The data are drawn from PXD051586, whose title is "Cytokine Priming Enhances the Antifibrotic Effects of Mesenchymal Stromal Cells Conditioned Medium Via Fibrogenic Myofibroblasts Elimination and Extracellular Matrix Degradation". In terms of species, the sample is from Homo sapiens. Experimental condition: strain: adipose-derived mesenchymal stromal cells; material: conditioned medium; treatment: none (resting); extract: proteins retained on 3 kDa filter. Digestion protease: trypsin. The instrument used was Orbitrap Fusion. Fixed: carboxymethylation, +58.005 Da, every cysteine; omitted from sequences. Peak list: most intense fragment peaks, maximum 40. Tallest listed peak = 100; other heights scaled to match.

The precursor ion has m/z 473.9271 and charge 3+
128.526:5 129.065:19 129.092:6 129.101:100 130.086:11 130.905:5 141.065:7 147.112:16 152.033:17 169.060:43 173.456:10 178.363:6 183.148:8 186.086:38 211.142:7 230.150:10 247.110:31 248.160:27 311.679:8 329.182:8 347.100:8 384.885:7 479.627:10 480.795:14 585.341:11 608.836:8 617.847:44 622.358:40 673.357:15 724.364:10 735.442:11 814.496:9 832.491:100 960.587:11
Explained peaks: y1 +K 147.112 | y2 +T 248.160 | y6 622.358 | y6++ 311.679 | y7 +L 735.442 | y8 +P 832.491 | y9 +K 960.587 | y9++ 480.795 | y11++ +CI 617.847 | b2 +GQ 186.086 | b3 +C 347.100 | y1-H2O 129.101 | y1-NH3 130.086 | y2-H2O 230.150 | y8-H2O 814.496 | y11-H2O++ 608.836 | y12-NH3++ 673.357 | b2-NH3 169.060 | internal GA 129.065 | internal PL-CO 183.148 | internal PL 211.142 | internal GAVT 329.182 | internal PLFGAV 585.341
Proposed sequence: GQCIKPLFGAVTK (almost certain)
Elemental formula: C64H106N16O18S
Theoretical neutral mass: 1418.7592 Da
Error: +0.2 ppm
Bond coverage: 8 of 12
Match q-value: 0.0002
From protein: Fibrillin-1 (FBN1, P35555)
Residues the ladder does not order: G1-Q2, F8-V11